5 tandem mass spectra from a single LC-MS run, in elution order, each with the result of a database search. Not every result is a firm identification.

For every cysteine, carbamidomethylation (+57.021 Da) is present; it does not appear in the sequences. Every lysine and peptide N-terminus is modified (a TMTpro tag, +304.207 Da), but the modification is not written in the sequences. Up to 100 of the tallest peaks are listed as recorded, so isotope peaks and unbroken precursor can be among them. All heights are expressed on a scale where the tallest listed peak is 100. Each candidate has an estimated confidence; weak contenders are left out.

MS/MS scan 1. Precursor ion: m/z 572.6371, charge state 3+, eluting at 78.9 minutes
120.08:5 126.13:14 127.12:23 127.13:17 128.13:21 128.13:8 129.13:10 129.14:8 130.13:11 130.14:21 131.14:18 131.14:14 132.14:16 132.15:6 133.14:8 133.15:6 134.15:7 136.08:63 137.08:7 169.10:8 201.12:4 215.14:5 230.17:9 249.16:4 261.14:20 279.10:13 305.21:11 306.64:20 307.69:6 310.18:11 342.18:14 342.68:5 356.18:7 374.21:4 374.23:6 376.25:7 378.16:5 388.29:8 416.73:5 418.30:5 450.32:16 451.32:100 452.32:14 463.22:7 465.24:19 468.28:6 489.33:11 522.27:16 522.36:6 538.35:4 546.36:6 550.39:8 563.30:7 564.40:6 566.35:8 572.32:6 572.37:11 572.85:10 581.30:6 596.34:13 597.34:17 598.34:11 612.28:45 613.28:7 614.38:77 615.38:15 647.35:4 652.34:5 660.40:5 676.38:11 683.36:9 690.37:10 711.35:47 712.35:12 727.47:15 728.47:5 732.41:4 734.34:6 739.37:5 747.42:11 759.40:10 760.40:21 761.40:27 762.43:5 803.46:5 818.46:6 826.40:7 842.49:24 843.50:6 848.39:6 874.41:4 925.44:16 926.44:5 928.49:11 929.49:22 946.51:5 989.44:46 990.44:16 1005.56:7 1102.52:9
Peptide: CM(+15.99)VYDLYK
Match confidence: 0.99
Lower-ranked matches: none
Fragment annotation: 451.32 [y1+], 614.38 [y2+], 307.69 [y2++], 727.47 [y3+], 842.49 [y4+], 1005.56 [y5+], 465.24 [b1+], 612.28 [b2+], 711.35 [b3+], 874.41 [b4+], 989.44 [b5+], 1102.52 [b6+], 647.35 [b3-CH4SO+], 925.44 [b5-CH4SO+], 683.36 [a3+], 279.10 [int. YD], 378.16 [int. VYD], 136.08 [Y immonium], 305.21 [cleaved tag], 126.13 [reporter], 127.12 [reporter], 127.13 [reporter], 128.13 [reporter], 128.13 [reporter], 129.13 [reporter], 129.14 [reporter], 130.13 [reporter], 130.14 [reporter], 131.14 [reporter], 131.14 [reporter], 132.14 [reporter], 132.15 [reporter], 133.14 [reporter], 133.15 [reporter], 134.15 [reporter], 137.08 [Y immonium iso1], 452.32 [y1+ iso1], 613.28 [b2+ iso1], 615.38 [y2+ iso1], 712.35 [b3+ iso1], 728.47 [y3+ iso1], 843.50 [y4+ iso1], 926.44 [b5-CH4SO+ iso1], 990.44 [b5+ iso1]

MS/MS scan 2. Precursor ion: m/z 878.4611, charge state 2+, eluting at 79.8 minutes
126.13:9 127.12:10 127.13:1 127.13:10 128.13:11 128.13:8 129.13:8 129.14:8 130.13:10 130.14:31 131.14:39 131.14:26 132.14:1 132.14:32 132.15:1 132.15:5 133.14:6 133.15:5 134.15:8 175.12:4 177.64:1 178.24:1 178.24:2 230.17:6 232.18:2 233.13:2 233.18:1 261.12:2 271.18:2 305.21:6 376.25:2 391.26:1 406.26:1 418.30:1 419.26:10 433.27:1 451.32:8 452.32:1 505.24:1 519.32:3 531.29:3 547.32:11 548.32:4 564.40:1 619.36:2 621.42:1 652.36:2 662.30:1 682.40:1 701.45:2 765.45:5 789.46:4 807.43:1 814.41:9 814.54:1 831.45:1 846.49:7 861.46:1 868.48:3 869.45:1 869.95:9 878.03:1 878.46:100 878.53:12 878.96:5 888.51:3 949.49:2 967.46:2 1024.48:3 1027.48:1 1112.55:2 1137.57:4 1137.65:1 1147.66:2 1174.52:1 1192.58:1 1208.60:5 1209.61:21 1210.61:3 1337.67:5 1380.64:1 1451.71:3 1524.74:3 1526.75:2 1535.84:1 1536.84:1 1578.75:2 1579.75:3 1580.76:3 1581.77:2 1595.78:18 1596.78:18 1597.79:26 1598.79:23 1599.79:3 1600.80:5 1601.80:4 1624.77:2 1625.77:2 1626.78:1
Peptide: NQPYCGIAPYIR
Match confidence: 0.99
Lower-ranked matches: none
Fragment annotation: 175.12 [y1+], 619.36 [y5+], 789.46 [y7+], 949.49 [y8+], 1112.55 [y9+], 1209.61 [y10+], 1337.67 [y11+], 419.26 [b1+], 547.32 [b2+], 807.43 [b4+], 967.46 [b5+], 1024.48 [b6+], 1137.57 [b7+], 1208.60 [b8+], 271.18 [y2-NH3+], 531.29 [y4-NH3+], 1192.58 [y10-NH3+], 391.26 [a1+], 519.32 [a2+], 869.45 [prec-H2O++], 869.95 [prec-NH3++], 878.46 [prec++], 662.30 [int. PYCGIA], 305.21 [cleaved tag], 126.13 [reporter], 127.12 [reporter], 127.13 [reporter], 127.13 [reporter], 128.13 [reporter], 128.13 [reporter], 129.13 [reporter], 129.14 [reporter], 130.13 [reporter], 130.14 [reporter], 131.14 [reporter], 131.14 [reporter], 132.14 [reporter], 132.14 [reporter], 132.15 [reporter], 132.15 [reporter], 133.14 [reporter], 133.15 [reporter], 134.15 [reporter], 548.32 [b2+ iso1], 878.96 [prec++ iso1], 1210.61 [y10+ iso1]

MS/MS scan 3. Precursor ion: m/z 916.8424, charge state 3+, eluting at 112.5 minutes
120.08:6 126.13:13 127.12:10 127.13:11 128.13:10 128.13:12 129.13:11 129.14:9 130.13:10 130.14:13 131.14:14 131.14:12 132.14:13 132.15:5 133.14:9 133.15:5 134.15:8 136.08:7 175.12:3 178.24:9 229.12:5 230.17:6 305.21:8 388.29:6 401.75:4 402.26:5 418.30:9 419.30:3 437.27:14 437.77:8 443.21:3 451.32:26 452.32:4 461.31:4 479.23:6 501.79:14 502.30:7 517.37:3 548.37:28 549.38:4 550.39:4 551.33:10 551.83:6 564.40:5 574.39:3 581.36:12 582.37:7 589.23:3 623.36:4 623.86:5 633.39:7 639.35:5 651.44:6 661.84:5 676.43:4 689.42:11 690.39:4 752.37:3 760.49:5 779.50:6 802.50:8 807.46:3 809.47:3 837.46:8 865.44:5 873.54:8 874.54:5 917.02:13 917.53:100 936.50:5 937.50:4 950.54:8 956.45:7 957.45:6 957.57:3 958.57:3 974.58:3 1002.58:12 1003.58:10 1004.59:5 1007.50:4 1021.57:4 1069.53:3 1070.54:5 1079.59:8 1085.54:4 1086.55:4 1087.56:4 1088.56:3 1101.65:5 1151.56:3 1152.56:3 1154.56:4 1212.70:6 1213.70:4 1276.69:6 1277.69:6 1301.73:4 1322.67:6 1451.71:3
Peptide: GVIDLAEVEAVAPGTPTM(+15.99)GAPK isolated at M+1
Match confidence: 0.98
Lower-ranked matches: none
Fragment annotation: 451.32 [y1+], 548.37 [y2+], 676.43 [y4+], 1021.57 [y7+], 1276.69 [y10+], 461.31 [b2+], 574.39 [b3+], 689.42 [b4+], 802.50 [b5+], 873.54 [b6+], 1002.58 [b7+], 1101.65 [b8+], 1301.73 [b10+], 957.57 [y7-CH4SO+], 1212.70 [y10-CH4SO+], 974.58 [a7+], 305.21 [cleaved tag], 126.13 [reporter], 127.12 [reporter], 127.13 [reporter], 128.13 [reporter], 128.13 [reporter], 129.13 [reporter], 129.14 [reporter], 130.13 [reporter], 130.14 [reporter], 131.14 [reporter], 131.14 [reporter], 132.14 [reporter], 132.15 [reporter], 133.14 [reporter], 133.15 [reporter], 134.15 [reporter], 452.32 [y1+ iso1], 549.38 [y2+ iso1], 874.54 [b6+ iso1], 958.57 [y7-CH4SO+ iso1], 1003.58 [b7+ iso1], 1004.59 [b7+ iso2], 1213.70 [y10-CH4SO+ iso1], 1277.69 [y10+ iso1]

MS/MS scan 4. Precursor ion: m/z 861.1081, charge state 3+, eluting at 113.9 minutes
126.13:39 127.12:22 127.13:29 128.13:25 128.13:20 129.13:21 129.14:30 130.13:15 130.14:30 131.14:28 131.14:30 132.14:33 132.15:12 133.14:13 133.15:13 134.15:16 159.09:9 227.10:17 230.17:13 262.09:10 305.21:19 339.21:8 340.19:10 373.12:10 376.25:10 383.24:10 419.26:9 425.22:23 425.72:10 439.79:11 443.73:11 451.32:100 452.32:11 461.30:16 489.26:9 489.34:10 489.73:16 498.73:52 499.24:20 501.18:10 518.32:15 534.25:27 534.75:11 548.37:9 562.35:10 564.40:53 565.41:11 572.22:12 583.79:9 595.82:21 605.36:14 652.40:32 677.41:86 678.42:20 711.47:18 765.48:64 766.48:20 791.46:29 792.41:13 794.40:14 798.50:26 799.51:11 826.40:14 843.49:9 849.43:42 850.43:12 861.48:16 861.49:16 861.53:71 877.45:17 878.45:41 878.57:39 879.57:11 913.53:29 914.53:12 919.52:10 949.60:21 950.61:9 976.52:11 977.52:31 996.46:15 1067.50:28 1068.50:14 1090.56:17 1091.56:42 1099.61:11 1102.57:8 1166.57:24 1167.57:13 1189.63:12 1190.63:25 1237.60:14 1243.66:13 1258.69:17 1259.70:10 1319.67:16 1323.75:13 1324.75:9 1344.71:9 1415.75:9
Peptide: GVTDDGM(+15.99)AVATGSWDSFLK
Match confidence: 0.99
Lower-ranked matches: none
Fragment annotation: 451.32 [y1+], 564.40 [y2+], 711.47 [y3+], 798.50 [y4+], 913.53 [y5+], 1099.61 [y6+], 1243.66 [y8+], 1344.71 [y9+], 1415.75 [y10+], 461.30 [b2+], 562.35 [b3+], 792.41 [b5+], 849.43 [b6+], 996.46 [b7+], 1067.50 [b8+], 1166.57 [b9+], 1237.60 [b10+], 1102.57 [b9-CH4SO+], 159.09 [W immonium], 305.21 [cleaved tag], 126.13 [reporter], 127.12 [reporter], 127.13 [reporter], 128.13 [reporter], 128.13 [reporter], 129.13 [reporter], 129.14 [reporter], 130.13 [reporter], 130.14 [reporter], 131.14 [reporter], 131.14 [reporter], 132.14 [reporter], 132.15 [reporter], 133.14 [reporter], 133.15 [reporter], 134.15 [reporter], 452.32 [y1+ iso1], 565.41 [y2+ iso1], 799.51 [y4+ iso1], 850.43 [b6+ iso1], 914.53 [y5+ iso1], 1068.50 [b8+ iso1], 1167.57 [b9+ iso1]

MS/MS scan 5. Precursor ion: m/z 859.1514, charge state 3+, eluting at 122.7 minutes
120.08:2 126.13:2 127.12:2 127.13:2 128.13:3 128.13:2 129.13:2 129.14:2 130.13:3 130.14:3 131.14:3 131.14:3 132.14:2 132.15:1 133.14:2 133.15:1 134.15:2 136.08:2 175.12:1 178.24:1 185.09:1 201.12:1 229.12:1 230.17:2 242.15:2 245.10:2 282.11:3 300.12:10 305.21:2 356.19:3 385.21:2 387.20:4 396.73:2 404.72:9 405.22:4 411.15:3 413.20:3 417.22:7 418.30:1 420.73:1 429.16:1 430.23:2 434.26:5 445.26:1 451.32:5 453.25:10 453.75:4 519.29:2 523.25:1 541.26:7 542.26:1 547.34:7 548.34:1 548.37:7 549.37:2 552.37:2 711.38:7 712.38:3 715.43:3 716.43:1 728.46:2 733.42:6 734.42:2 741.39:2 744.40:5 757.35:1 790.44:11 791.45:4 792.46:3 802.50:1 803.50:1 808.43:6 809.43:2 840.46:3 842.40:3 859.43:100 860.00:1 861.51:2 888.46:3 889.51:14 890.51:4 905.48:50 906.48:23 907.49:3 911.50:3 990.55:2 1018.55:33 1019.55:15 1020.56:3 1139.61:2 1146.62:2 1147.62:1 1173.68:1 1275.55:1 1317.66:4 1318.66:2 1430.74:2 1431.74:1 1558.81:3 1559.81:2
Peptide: LEVVGLEGAIEM(+15.99)GQIYTK isolated at M+1
Match confidence: 0.80
Lower-ranked matches: none
Fragment annotation: 451.32 [y1+], 552.37 [y2+], 715.43 [y3+], 418.30 [b1+], 547.34 [b2+], 802.50 [b5+], 136.08 [Y immonium], 305.21 [cleaved tag], 126.13 [reporter], 127.12 [reporter], 127.13 [reporter], 128.13 [reporter], 128.13 [reporter], 129.13 [reporter], 129.14 [reporter], 130.13 [reporter], 130.14 [reporter], 131.14 [reporter], 131.14 [reporter], 132.14 [reporter], 132.15 [reporter], 133.14 [reporter], 133.15 [reporter], 134.15 [reporter], 548.34 [b2+ iso1], 716.43 [y3+ iso1], 803.50 [b5+ iso1]

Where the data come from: Species: Homo sapiens. The study asks how threonine and the tRNA t6A-modifying enzyme YRDC support elevated translation in glioblastoma stem cells. Proteomes of patient-derived glioblastoma stem cells grown in control or threonine-altered medium were compared using multiplexed TMTpro labelling. Conditions of this sample: strain: GSC456; material: glioblastoma stem cells; health: glioblastoma; fraction: 04. Digestion was done with trypsin. Acquisition: HCD on Orbitrap Fusion Lumos.